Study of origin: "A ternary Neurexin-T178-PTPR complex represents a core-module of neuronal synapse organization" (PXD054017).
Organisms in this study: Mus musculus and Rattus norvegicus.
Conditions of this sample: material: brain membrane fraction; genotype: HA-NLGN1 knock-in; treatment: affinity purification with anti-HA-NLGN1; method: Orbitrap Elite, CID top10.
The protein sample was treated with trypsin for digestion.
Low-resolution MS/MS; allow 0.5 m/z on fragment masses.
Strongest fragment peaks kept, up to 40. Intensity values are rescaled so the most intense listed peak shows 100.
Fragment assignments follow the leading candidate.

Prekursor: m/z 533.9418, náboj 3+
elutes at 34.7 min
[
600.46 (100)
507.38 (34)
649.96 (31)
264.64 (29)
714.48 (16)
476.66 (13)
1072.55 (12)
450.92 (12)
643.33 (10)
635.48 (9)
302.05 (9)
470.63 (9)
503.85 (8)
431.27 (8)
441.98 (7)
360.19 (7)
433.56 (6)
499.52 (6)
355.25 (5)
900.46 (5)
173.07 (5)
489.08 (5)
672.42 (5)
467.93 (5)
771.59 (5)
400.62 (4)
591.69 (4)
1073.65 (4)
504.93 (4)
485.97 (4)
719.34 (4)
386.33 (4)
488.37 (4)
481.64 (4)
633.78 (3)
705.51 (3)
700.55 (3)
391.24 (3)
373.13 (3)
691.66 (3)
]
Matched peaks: 360.19 y3+ +KGR | 431.27 y4+ +A | 264.64 y5++ +P | 643.33 y6+ +D | 386.33 y7++ +K | 900.46 y8+ +E | 450.92 y8++ | 507.38 y9++ +I | 600.46 y10++ +W | 649.96 y11++ +V | 714.48 y12++ +E | 476.66 y12+++ | 173.07 b2+ +GD | 302.05 b3+ +E | 1072.55 b9+ | 373.13 a4+ | 1073.65 b9+ 13C
Candidate peptides: {"GDEVWIEKDPAKGR": "very strong, 99%"}
Modified residues: none
Calculated monoisotopic mass: 1598.8053 Da
Precursor error: -1.1 ppm
Share of listed intensity explained: 73%
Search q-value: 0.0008
Measured neutral mass: 1598.804 Da
Order not shown by the fragments: G1-D2, K12-R14